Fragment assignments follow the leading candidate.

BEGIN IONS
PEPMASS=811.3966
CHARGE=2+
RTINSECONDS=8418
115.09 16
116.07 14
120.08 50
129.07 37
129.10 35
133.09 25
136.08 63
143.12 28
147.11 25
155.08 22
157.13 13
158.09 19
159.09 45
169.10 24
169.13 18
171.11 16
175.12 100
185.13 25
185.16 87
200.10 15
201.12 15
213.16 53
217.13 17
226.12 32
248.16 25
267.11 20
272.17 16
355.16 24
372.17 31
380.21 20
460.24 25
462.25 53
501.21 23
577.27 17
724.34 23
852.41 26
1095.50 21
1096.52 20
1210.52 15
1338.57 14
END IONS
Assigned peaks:
  175.12 y1+ +R
  462.25 y3+ +TW
  577.27 y4+ +D
  724.34 y5+ +F
  852.41 y6+ +Q
  1095.50 y8+ +GW
  1210.52 y9+ +D
  1338.57 y11+ +GA
  213.16 b2+ +VL
  158.09 y1-NH3+
  185.16 a2+
  129.07 internal-AG
  157.13 internal-LA-CO
  185.13 internal-LA
  200.10 internal-AGA
  372.17 internal-GWQ
  120.08 imm. F
  159.09 imm. W
Proposed peptide: VLAGADGWQFDTWR [almost certain, 99%]
Mods: none | Calculated monoisotopic mass: 1620.7685 Da | Precursor mass error: +6.3 ppm | Cleavages seen: 9 of 13 | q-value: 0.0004 | Neutral mass: 1620.779 Da

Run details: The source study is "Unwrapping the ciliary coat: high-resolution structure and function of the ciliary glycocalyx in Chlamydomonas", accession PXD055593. This sample is of Chlamydomonas reinhardtii origin. The study characterises the ciliary glycocalyx of Chlamydomonas reinhardtii, whose main component is the mucin-like glycoprotein FMG1B, using cryo-EM, cryo-ET and proteomics, and compares wild type with fmg1b and fmg1a-fmg1b mutants. The runs deposited here are in-source CID LC-MS/MS analyses of isolated cilia from the wild-type strain, used to identify N-glycosites of FMG1B. Sample details: strain: M32; genotype: wild type; material: isolated cilia. The digestion used trypsin. Acquisition details: instrument Q Exactive HF, fragmentation HCD.